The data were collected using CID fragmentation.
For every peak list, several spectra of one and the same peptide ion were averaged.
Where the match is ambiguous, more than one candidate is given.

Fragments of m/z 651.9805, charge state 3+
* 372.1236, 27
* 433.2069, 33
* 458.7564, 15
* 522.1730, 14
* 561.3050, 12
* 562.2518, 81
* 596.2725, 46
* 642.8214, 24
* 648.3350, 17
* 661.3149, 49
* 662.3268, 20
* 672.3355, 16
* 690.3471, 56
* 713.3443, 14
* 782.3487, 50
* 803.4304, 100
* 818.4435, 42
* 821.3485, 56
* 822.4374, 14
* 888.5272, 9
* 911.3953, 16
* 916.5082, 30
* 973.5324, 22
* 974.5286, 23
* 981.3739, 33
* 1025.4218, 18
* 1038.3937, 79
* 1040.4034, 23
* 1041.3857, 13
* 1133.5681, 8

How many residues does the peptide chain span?
Residues: 17.

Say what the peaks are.
433.2069: y_4+ | 562.2518: y_5+ | 661.3149: y_6+ | 821.3485: y_7+ | 981.3739: y_8+ | 1038.3937: y_9+ | 561.3050: b_5+ | 690.3471: b_6+ | 803.4304: b_7+ | 916.5082: b_8+ | 458.7564: b_8++ | 973.5324: b_9+ | 1133.5681: b_10+ | 672.3355: b_6-H2O+ | 888.5272: a_8+ | 662.3268: y_6+ iso1 | 974.5286: b_9+ iso1

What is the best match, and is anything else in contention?
#1 HPNLVELIGC[Carbamidomethyl]C[Carbamidomethyl]VEGSNR	secure

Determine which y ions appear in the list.
y4, y5, y6, y7, y8 and y9.

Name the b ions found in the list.
b5, b6, b7, b8, b9 and b10.